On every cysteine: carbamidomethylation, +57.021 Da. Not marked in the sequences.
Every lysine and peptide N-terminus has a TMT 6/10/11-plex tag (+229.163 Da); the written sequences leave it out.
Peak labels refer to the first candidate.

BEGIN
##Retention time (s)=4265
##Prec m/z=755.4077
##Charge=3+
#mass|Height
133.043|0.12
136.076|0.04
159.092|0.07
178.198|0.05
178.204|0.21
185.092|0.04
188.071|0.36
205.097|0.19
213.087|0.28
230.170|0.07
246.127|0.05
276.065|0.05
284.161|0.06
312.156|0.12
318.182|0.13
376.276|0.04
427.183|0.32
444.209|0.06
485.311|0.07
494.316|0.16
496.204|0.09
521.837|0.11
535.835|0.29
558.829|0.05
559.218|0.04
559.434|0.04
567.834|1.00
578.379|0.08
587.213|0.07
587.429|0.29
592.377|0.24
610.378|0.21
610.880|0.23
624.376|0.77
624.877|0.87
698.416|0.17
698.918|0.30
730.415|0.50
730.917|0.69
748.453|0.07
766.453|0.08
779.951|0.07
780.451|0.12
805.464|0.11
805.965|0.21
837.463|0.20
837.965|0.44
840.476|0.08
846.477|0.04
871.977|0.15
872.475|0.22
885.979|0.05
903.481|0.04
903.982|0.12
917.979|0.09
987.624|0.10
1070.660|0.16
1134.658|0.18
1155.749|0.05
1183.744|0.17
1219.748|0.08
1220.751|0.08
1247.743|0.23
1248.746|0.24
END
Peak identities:
* 205.097 = y1+
* 318.182 = y2+
* 587.429 = b1+
* 987.624 = b5+
* 494.316 = b5++
* 1134.658 = b6+
* 567.834 = b6++
* 1247.743 = b7+
* 624.376 = b7++
* 730.415 = b9++
* 779.951 = b10++
* 837.463 = b11++
* 485.311 = b5-H2O++
* 1070.660 = b6-CH4SO+
* 558.829 = b6-H2O++
* 1183.744 = b7-CH4SO+
* 559.434 = a1+
* 1219.748 = a7+
* 312.156 = internal PDV
* 427.183 = internal PDVD
* 587.213 = internal PDVDC
* 133.043 = imm. C(cam)
* 159.092 = imm. W
* 230.170 = whole tag
* 624.877 = b7++ M+1
* 730.917 = b9++ M+1
* 780.451 = b10++ M+1
* 1220.751 = a7+ M+1
* 1248.746 = b7+ M+1
Match: KPTTTM(+15.99)IPDVDCLLW
Match confidence: high, 99%
Other contenders: none close
Modifications: oxidation on M6 | Chemical formula: C96[13C]8H168N20[15N]2O29S2 | Bond coverage: 9 of 14 | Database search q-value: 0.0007 | Neutral mass: 2263.201 Da | Peptide ends: one end was not made by the enzyme | Stretches of unproven order: P2-T5, P8-D9, C12-L13

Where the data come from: Organism of origin: Mus musculus. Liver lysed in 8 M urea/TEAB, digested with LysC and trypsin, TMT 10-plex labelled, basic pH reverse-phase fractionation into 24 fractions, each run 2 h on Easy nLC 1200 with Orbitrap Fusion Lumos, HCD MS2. Experimental condition: run type: fraction series; material: liver; genotype: Hlcs floxed; time: 24 h fasted; tmt mix: eGFP-injected control and iCre-injected Hlcs liver knockout; fraction: 8. Digested with trypsin. The fragmentation method was HCD, and the measurements were made on Orbitrap Fusion Lumos.